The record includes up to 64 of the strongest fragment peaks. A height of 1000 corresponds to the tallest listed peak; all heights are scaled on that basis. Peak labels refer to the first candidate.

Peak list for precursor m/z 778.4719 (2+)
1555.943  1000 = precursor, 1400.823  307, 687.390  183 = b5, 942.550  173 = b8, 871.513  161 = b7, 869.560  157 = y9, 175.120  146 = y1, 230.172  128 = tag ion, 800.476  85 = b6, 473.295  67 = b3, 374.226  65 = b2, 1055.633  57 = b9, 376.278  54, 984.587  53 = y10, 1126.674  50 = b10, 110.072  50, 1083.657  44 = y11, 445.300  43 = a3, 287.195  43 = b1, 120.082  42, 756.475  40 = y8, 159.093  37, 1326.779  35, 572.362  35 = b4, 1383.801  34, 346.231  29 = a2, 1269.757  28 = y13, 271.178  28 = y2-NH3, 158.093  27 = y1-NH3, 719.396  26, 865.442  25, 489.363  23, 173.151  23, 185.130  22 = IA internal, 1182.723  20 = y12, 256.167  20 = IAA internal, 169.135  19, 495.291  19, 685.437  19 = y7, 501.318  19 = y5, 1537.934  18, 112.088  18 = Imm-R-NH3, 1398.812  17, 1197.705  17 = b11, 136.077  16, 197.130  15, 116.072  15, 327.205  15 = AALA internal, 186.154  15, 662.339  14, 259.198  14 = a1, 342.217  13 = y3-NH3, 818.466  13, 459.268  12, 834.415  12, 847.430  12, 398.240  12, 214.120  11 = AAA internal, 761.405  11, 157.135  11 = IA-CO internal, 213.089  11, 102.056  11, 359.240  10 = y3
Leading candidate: [TMT6plex]-GSVVDIAALAAALR
P(correct): 0.99
PTMs: a TMT 6/10/11-plex tag on the N-terminus; Formula: C66[13C]4H123N18[15N]O20; Calculated mass: 1554.9296 Da; Bond coverage: 12 of 13; Source protein: D-3-phosphoglycerate dehydrogenase (serA4, Q0K308); Position in protein: 236-249; Organism: Cupriavidus necator

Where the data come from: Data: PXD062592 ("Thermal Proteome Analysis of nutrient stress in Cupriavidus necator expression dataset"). Sample: Cupriavidus necator H16. Digested with trypsin. The peptides were measured on Q Exactive. The software merged each recognised isotope cluster into one peak at charge 1.